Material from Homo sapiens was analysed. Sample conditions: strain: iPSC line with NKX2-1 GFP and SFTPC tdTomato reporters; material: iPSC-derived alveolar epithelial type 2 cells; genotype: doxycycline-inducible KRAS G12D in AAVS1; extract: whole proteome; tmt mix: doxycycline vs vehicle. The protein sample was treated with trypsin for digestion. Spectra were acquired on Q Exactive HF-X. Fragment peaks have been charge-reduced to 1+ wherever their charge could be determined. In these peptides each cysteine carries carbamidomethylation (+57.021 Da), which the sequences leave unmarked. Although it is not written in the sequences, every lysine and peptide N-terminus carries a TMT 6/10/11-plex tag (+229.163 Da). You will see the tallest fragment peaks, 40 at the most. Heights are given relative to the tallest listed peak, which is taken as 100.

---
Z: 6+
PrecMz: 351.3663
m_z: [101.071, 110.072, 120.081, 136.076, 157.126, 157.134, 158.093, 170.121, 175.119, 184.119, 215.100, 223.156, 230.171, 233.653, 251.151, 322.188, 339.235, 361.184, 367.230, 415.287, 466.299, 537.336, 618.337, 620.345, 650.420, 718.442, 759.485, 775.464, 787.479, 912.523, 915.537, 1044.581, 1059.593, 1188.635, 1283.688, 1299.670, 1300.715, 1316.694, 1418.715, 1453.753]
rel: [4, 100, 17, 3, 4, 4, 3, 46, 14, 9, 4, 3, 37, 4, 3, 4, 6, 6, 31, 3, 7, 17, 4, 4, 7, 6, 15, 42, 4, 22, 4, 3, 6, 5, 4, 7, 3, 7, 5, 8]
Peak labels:
  175.119 y1
  361.184 y3
  718.442 y4
  775.464 y5
  912.523 y6
  1059.593 y7
  1188.635 y8
  1316.694 y9
  1453.753 y10
  367.230 b1
  184.119 b1²⁺
  466.299 b2
  233.653 b2²⁺
  537.336 b3
  650.420 b4
  787.479 b5
  915.537 b6
  1044.581 b7
  158.093 y1-NH3
  1299.670 y9-NH3
  339.235 a1
  759.485 a5
  223.156 int(LH-CO)
  251.151 int(LH)
  322.188 int(ALH)
  415.287 int(GK)
  101.071 immonium Q
  110.072 immonium H
  120.081 immonium F
  230.171 whole tag
Matches: {"HVALHQEFHGKGER": "almost certain, 99%"}
Modified residues: only the fixed ones; Calculated mass: 2102.1539 Da; Bond coverage: 12 of 13; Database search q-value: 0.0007; Protein match: Protein FMC1 homolog (FMC1, Q96HJ9); Neutral mass: 2102.154 Da; Residues the ladder does not order: G12-E13